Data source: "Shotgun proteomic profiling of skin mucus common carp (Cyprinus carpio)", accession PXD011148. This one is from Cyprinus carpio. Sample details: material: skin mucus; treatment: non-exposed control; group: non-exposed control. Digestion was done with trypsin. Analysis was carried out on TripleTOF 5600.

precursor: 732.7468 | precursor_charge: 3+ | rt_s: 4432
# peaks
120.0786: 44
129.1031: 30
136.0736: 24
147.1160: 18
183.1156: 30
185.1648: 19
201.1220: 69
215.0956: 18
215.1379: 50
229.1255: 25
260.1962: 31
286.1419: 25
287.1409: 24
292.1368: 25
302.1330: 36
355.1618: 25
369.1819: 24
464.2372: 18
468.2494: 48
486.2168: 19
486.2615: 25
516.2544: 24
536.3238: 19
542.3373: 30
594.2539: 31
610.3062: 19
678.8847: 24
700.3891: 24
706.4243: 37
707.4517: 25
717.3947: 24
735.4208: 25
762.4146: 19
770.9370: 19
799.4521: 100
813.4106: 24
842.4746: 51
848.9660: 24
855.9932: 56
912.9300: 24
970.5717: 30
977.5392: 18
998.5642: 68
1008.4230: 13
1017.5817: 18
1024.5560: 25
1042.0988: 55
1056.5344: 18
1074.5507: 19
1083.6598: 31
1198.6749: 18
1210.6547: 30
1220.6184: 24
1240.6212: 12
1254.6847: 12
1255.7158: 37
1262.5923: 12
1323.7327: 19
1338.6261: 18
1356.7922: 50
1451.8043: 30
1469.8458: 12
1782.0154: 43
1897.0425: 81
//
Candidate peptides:
1. LSVDALGALTGDLKGKYYALK (high, 99%)
PTMs: none
Molecular formula: C101H166N24O30
Explained intensity: 54%
Bond coverage: 14 of 20
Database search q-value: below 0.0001
Measured neutral mass: 2195.219 Da
Order taken from the database: L1-S2, G15-A19, L20-K21
Interpreted peaks: y1-H2O 129.1031, imm Y 136.0736, b2-H2O 183.1156, b2 201.1220, int LT 215.1379, y2 260.1962, int VDA 286.1419, int SVD 302.1330, b5-H2O 468.2494, b5 486.2615, y9^2 542.3373, y12^2 678.8847, y13^2 735.4208, y14-NH3^2 762.4146, y14^2 770.9370, y15^2 799.4521, y7 842.4746, y16^2 855.9932, y8 970.5717, b11 998.5642, y9 1083.6598, y10 1198.6749, y11 1255.7158, y13-H2O 1451.8043, y13 1469.8458, y17 1782.0154, y18 1897.0425